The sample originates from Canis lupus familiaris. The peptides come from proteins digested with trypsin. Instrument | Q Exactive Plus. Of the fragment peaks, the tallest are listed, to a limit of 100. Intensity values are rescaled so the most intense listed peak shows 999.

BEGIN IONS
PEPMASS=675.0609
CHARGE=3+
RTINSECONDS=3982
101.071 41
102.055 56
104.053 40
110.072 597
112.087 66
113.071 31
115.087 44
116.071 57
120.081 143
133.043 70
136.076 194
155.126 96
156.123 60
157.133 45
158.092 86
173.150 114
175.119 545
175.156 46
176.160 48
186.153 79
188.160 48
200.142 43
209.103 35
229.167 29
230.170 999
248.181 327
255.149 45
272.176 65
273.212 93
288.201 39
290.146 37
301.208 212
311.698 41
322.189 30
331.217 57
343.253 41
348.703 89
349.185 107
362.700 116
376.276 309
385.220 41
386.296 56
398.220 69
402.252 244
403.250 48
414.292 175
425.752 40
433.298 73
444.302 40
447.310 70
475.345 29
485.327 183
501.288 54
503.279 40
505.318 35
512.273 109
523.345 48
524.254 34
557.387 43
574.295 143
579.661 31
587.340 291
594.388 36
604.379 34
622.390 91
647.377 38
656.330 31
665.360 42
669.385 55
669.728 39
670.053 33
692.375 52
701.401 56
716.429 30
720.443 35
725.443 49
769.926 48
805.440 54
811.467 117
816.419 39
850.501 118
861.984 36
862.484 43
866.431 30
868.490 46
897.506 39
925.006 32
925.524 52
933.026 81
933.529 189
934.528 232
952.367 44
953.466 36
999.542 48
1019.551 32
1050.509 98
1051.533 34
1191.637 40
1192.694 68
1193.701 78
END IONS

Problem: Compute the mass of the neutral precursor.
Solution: 2022.161 Da. Working: subtract the proton mass 1.00728 from the m/z, then multiply by 3.

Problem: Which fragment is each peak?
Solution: 175.119 [y1 +R], 288.201 [y2 +L], 402.252 [y3 +N], 574.295 [y5 +GD], 816.419 [y7 +LE], 587.340 [y8++ +K[TMT6plex]], 701.401 [y10++ +LD], 769.926 [y11++ +H], 805.440 [y12++ +A], 861.984 [y13++ +L], 301.208 [b1 +[TMT6plex]-A], 414.292 [b2 +L], 485.327 [b3 +A], 622.390 [b4 +H], 311.698 [b4++], 850.501 [b6 +LD], 425.752 [b6++], 604.379 [b7++ +K[TMT6plex]], 725.443 [b9++ +LE], 811.467 [b11++ +GD], 868.490 [b12++ +N], 158.092 [y1-NH3], 385.220 [y3-NH3], 716.429 [b9-H2O++], 273.212 [a1], 386.296 [a2], 594.388 [a4], 669.385 [precursor-NH3+++], 322.189 [LAH internal], 102.055 [imm. E], 110.072 [imm. H], 112.087 [imm. R-NH3], 230.170 [whole tag], 862.484 [y13++ M+1]

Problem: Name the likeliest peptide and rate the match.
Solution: [TMT6plex]-ALAHLDK[TMT6plex]LEGDNLR
Assignment confidence: 99%